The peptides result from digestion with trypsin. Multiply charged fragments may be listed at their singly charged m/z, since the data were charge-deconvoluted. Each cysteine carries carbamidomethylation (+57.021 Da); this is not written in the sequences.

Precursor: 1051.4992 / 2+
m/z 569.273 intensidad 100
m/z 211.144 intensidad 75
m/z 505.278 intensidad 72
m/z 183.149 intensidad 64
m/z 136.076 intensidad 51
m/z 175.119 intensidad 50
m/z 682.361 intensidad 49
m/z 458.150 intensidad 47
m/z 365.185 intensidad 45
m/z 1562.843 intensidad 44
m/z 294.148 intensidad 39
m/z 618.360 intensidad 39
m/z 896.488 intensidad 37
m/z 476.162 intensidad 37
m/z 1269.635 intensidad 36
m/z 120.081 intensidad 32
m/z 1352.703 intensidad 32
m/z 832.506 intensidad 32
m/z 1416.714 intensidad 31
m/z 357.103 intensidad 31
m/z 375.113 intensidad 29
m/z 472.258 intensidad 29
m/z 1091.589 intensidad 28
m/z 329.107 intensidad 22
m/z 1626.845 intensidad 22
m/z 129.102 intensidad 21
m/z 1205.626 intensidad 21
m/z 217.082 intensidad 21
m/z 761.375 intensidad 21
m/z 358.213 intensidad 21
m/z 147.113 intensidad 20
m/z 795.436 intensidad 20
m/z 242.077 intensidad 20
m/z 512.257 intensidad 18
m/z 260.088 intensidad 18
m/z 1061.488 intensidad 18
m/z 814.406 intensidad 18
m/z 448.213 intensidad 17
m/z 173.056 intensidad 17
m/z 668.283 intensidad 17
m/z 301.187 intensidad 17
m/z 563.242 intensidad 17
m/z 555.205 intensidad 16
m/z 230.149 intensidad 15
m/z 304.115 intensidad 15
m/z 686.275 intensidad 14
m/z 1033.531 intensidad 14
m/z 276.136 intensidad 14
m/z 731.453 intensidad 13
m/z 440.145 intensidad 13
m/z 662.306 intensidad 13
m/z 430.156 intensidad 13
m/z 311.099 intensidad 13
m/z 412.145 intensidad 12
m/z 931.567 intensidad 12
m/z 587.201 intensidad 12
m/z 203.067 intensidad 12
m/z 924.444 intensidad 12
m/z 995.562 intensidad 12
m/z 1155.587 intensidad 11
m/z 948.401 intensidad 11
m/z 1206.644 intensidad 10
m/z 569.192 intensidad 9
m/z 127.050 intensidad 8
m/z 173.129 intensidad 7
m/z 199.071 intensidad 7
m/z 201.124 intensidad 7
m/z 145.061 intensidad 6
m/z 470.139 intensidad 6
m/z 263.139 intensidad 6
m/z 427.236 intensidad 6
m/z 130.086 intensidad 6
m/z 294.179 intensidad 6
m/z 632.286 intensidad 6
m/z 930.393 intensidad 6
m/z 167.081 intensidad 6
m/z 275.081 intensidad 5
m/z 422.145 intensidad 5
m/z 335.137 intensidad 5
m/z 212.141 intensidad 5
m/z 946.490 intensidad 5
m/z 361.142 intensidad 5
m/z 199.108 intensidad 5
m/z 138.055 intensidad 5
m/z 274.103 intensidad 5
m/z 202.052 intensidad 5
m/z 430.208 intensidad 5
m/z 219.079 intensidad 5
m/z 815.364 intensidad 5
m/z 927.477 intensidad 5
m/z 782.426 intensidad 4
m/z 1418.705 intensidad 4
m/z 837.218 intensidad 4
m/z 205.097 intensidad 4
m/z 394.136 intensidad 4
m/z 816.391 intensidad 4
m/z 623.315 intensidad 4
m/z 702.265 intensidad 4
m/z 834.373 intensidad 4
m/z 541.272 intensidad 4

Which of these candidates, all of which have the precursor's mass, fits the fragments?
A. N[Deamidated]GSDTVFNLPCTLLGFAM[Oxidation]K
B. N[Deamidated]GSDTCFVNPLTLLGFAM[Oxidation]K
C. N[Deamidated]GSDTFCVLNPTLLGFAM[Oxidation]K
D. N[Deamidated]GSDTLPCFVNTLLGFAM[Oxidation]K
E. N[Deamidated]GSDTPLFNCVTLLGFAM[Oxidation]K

Best fit: E
The counts of b and y ions that match are 13 for A, 14 for B, 13 for C, 15 for D and 17 for E.

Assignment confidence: near certain, 99%
Matched peaks: y1 147.113, y2 294.148, y3 365.185, y4 512.257, y5 569.273, y6 682.361, y7 795.436, y8 896.488, y9 995.562, y10 1155.587, y11 1269.635, y12 1416.714, y14 1626.845, b2 173.056, b3 260.088, b4 375.113, b5 476.162, y1-H2O 129.102, y1-NH3 130.086, y2-CH4SO 230.149, y2-H2O 276.136, y3-CH4SO 301.187, y5-CH4SO 505.278, y6-CH4SO 618.360, y7-CH4SO 731.453, y9-CH4SO 931.567, y10-CH4SO 1091.589, y11-CH4SO 1205.626, y12-CH4SO 1352.703, y14-CH4SO 1562.843, b3-H2O 242.077, b4-H2O 357.103, b5-H2O 458.150, b6-H2O 555.205, b7-H2O 668.283, b8-H2O 815.364, b9-NH3 930.393, a2 145.061, internal VT-CO 173.129, internal PL-CO 183.149, internal DT-H2O 199.071, internal TP 199.108, internal VT 201.124, internal SD 203.067, internal GF 205.097, internal PL 211.144, internal DT 217.082, internal AM[Oxidation] 219.079, internal NC 275.081, internal SDT 304.115, internal PLF 358.213, internal FNC 422.145, internal PLFN 472.258, internal PLFNC 632.286, imm. F 120.081, y11-CH4SO iso1 1206.644